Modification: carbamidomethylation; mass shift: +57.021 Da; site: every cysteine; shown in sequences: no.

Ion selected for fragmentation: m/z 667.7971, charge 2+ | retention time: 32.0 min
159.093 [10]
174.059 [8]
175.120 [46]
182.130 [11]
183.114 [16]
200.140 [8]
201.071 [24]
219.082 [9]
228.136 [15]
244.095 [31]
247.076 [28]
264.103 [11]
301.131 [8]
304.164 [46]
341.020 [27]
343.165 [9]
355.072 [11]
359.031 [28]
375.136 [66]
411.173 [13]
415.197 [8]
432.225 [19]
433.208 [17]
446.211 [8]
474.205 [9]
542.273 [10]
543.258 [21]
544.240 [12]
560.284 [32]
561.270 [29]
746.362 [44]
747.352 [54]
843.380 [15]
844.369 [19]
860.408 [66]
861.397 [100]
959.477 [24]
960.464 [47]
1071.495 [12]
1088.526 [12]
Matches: {"MDQVN(deam)WQQER": "35%", "MDQVNWQQ(deam)ER": "35%", "MDQVNWQ(deam)QER": "25%"}
The fragments leave the site open.
Assignments for the leading candidate:
  861.397 y6
  375.136 b3
  960.464 y7
  175.120 y1
  304.164 y2
  746.362 y5
  560.284 y4
  244.095 internal-DQ
  247.076 b2
  543.258 y4-NH3
  432.225 y3
  844.369 y6-NH3
  843.380 y6-H2O
  228.136 internal-QV
  1088.526 y8
  1071.495 y8-NH3
  159.093 Imm-W
  542.273 y4-H2O
  343.165 internal-DQV
  219.082 a2
  474.205 b4
  200.140 internal-QV-CO
  415.197 y3-NH3
  446.211 a4

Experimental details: The specimen is from Homo sapiens. The enzyme used for digestion was trypsin. Spectra were acquired by HCD fragmentation.